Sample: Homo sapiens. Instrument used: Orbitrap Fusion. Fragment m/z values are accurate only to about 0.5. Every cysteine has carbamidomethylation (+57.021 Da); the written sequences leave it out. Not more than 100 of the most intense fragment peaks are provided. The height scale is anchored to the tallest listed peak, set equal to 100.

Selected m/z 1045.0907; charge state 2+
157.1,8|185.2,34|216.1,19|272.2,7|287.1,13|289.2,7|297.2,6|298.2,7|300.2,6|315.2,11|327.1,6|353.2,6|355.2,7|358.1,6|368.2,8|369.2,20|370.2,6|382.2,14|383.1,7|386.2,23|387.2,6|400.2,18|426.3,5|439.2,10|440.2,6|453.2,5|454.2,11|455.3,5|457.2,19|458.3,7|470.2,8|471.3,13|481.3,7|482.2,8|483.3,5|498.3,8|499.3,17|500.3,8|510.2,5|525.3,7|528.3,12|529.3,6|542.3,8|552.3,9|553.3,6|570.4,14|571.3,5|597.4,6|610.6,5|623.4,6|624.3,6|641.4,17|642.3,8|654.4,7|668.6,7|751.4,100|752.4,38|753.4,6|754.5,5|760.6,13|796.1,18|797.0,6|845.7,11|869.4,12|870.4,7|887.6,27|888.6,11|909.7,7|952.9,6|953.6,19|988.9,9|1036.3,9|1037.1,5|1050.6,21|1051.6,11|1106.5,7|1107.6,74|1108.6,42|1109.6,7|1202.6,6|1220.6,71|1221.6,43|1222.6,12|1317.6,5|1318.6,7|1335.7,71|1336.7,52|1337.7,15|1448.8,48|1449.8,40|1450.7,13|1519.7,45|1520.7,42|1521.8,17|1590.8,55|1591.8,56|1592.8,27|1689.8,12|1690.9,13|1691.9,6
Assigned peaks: 157.1: a2 | 185.2: y1 or b2 | 272.2: b3 | 298.2: y2 | 369.2: y3 | 370.2: y3 M+1 | 382.2: b4-H2O | 400.2: b4 | 471.3: a5 | 482.2: b5-NH3 | 498.3: y4 | 499.3: b5 | 542.3: a6 | 552.3: b6-H2O | 570.4: b6 | 571.3: b6 M+1 | 597.4: y5 | 623.4: b7-H2O | 641.4: b7 | 642.3: b7 M+1 | 654.4: y6 | 668.6: y12++ | 751.4: y7 | 752.4: y7 M+1 | 754.5: b8 | 760.6: y14++ | 796.1: y15++ | 845.7: y16++ | 869.4: b9 | 887.6: y8 | 888.6: y8 M+1 | 909.7: y17++ | 1036.3: precursor-H2O++ | 1050.6: y9 | 1051.6: y9 M+1 | 1107.6: y10 | 1108.6: y10 M+1 | 1220.6: y11 | 1221.6: y11 M+1 | 1317.6: y12-H2O | 1318.6: y12-NH3 | 1335.7: y12 | 1336.7: y12 M+1 | 1448.8: y13 | 1449.8: y13 M+1 | 1519.7: y14 | 1520.7: y14 M+1 | 1590.8: y15 | 1689.8: y16 | 1690.9: y16 M+1
Match: IASQVAALDLGYK(+8.01)PGVEAIR(+10.01)
Conf.: confident
Calculated mass: 2088.1698 Da
Backbone bonds with an ion: 16 of 19
Residues the ladder does not order: I1-S3, I19-R20